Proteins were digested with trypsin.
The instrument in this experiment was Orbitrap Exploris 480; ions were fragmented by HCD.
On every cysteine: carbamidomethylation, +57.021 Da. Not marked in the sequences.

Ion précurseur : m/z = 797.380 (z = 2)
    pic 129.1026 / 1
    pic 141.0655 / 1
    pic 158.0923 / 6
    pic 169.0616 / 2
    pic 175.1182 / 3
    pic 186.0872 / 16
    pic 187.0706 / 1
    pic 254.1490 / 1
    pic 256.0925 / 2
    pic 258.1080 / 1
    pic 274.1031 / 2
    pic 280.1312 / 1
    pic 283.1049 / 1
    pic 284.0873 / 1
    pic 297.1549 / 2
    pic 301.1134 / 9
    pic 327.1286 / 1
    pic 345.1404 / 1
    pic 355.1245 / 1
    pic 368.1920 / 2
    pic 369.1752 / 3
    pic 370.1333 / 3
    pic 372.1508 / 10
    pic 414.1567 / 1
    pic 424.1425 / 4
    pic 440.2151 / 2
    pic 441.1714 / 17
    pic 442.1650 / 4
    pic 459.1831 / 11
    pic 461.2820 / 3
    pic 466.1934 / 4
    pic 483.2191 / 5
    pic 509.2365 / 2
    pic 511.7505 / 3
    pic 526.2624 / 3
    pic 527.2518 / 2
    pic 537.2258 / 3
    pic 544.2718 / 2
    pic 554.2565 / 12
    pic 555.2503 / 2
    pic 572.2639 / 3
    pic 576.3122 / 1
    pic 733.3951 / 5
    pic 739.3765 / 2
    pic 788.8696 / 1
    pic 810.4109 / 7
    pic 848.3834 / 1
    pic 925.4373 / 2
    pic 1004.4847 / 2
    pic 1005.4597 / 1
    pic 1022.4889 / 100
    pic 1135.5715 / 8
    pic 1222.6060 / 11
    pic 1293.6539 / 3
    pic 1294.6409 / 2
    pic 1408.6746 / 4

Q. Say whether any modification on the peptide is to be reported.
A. No modification to report.

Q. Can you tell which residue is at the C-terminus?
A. Arginine (R)

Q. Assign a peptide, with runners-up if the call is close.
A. NADASIPDAYDASKR
Certainty: secure

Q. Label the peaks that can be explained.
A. y9 = 1022.4889; b5-18 = 441.1714; b2 = 186.0872; b6-18 = 554.2565; y11 = 1222.6060; b5 = 459.1831; b4 = 372.1508; b3 = 301.1134; y10 = 1135.5715; y7 = 810.4109; a2 = 158.0923; y13 = 1408.6746; y12 = 1293.6539; y4 = 461.2820; b6 = 572.2639; y9(2+) = 511.7505; y1 = 175.1182; a6 = 544.2718; y8 = 925.4373; y6 = 739.3765; internal DAS = 274.1031; b2-17 = 169.0616; y9-18 = 1004.4847; internal DAS-18 = 256.0925; y9-17 = 1005.4597; y5 = 576.3122; parent-17(2+) = 788.8696; b4-17 = 355.1245; b3-18 = 283.1049; b3-17 = 284.0873; internal AD = 187.0706; internal ADAS = 345.1404; internal ADA = 258.1080

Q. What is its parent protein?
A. Catalase-peroxidase (katG, Q1M498, Rhizobium johnstonii), residues 346 to 360 (shared; other genes: 1).

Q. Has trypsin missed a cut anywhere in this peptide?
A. Count: 1. Location: after K14.

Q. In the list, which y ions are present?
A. y1, y4, y5, y6, y7, y8, y9, y10, y11, y12 and y13.

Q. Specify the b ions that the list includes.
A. b2, b3, b4, b5 and b6.